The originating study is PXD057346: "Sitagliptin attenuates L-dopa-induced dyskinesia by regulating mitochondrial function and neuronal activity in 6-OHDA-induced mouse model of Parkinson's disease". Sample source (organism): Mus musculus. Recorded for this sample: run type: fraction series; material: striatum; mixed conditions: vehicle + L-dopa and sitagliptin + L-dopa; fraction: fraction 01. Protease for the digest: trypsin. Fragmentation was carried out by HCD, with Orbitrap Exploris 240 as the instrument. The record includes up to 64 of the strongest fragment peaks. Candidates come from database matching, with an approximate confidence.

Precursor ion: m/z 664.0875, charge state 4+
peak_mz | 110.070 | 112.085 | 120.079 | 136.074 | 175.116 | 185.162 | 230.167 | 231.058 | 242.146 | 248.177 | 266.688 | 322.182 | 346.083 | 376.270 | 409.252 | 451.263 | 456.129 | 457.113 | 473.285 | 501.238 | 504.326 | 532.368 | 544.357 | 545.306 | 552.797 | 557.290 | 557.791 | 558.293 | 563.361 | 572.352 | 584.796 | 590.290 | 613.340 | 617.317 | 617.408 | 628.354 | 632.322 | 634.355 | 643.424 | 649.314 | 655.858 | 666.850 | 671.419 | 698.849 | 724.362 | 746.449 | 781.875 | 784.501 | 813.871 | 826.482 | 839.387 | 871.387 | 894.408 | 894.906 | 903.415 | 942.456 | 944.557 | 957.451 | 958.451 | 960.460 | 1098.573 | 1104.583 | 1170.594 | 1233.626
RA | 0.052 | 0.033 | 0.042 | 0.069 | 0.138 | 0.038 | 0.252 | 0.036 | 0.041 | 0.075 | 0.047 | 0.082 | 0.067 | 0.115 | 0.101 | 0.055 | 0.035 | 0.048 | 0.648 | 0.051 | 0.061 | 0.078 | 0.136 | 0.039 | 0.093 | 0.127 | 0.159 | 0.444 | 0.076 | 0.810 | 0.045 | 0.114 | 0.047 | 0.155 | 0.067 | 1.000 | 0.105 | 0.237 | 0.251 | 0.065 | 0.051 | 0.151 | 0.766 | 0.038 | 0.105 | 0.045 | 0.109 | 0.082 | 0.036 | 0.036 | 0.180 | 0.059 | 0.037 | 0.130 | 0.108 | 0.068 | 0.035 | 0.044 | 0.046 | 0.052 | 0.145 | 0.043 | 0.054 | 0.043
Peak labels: 112.085 = imm(R-NH3) | 175.116 = y1 | 230.167 = intact tag | 266.688 = y2^2+ | 346.083 = DDD internal | 473.285 = b2 | 532.368 = y2 | 544.357 = a3 | 552.797 = y7-CH4SO^2+ | 572.352 = b3 | 584.796 = y7^2+ | 617.317 = y8-CH4SO^2+ | 643.424 = a4 | 649.314 = y8^2+ | 666.850 = y9-CH4SO^2+ | 671.419 = b4 | 698.849 = y9^2+ | 781.875 = y11-CH4SO^2+ | 784.501 = b5 | 813.871 = y11^2+ | 839.387 = y12-CH4SO^2+ | 871.387 = y12^2+ | 944.557 = y6-CH4SO | 1104.583 = y7-CH4SO | 1233.626 = y8-CH4SO
Candidate: K(tmt)DVVIQDDDVEC(cam)TM(ox)VEK(tmt)R
Est. probability: 0.95
Molecular formula: C105[13C]8H191N27[15N]2O39S2 | Share of listed intensity explained: 51% | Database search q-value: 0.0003 | Measured neutral mass: 2652.321 Da | Residues the ladder does not order: K1-D2, C12-E16